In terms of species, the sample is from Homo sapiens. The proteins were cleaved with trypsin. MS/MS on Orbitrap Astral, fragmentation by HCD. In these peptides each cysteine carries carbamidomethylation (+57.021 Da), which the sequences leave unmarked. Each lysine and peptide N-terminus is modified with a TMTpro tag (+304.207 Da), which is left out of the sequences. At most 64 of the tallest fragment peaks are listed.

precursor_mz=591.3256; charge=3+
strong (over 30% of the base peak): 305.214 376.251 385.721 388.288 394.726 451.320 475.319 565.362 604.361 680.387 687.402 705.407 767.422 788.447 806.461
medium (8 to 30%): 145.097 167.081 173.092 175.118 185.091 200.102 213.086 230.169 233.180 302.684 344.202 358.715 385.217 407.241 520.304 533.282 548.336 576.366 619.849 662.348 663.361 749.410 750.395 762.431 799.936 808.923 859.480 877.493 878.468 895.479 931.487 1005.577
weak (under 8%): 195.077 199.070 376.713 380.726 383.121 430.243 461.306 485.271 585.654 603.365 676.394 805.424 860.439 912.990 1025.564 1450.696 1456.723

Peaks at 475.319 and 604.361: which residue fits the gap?
The step is 129.042; glutamate (E) has residue mass 129.043 and matches it.

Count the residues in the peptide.
11 residues in total.

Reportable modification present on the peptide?
No, none to report.

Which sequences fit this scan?
  AVETTAQSDNK (confidence 99%)

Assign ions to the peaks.
internal TA-CO: 145.097
internal TA: 173.092
internal AQ: 200.102
intact tag: 305.214
b1: 376.251
y1: 451.320
b2: 475.319
y2-NH3: 548.336
y2: 565.362
a3: 576.366
p-NH3(3+): 585.654
b3: 604.361
y3-NH3: 663.361
y3: 680.387
b4-H2O: 687.402
b4: 705.407
y4-H2O: 749.410
y4-NH3: 750.395
y4: 767.422
b5-H2O: 788.447
b5: 806.461
b6-H2O: 859.480
b6: 877.493
y5: 895.479

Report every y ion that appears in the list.
y1, y2, y3, y4 and y5.

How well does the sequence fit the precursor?
The expected m/z is 591.3276, making the error -3.3 ppm.

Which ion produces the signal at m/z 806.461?
m/z 806.461 is assigned as b5, that is, the first 5 residues (AVETT), charge 1+.

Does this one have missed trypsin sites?
Zero missed sites.